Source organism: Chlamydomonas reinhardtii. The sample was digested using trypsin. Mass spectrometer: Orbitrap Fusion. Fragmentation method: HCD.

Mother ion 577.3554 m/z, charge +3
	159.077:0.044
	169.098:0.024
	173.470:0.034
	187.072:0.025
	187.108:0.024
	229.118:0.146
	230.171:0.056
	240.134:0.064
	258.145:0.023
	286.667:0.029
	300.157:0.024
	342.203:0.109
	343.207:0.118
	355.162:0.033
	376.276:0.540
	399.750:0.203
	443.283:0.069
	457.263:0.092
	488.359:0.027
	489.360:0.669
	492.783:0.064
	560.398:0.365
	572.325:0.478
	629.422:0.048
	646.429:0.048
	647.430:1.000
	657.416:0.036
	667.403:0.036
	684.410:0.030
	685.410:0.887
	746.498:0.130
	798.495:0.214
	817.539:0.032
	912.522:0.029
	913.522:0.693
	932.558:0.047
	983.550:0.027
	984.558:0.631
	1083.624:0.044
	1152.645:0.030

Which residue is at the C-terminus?
That is lysine (K).

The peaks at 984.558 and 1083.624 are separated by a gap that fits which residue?
Difference 99.066, in line with valine (V) (residue mass 99.068).

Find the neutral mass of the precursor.
The expression (m/z − 1.00728) × 3 evaluates to 1729.044 Da.

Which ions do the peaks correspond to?
159.077  int SA
169.098  int VS-H2O
187.072  int DA
187.108  int VS
229.118  int VE
230.171  whole tag
240.134  int AVS-H2O
258.145  int AVS
300.157  int LDA
342.203  int VEL
376.276  y1
443.283  b2
489.360  y2
560.398  y3
572.325  b3
629.422  y4-H2O
647.430  y4
657.416  a4
667.403  b4-H2O
685.410  b4
746.498  y5
798.495  b5
817.539  y6
913.522  b6
932.558  y7
984.558  b7
1083.624  b8
1152.645  b9-H2O

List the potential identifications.
- [+229.1629]-NVELLDAVSALK[+229.1629] - 99%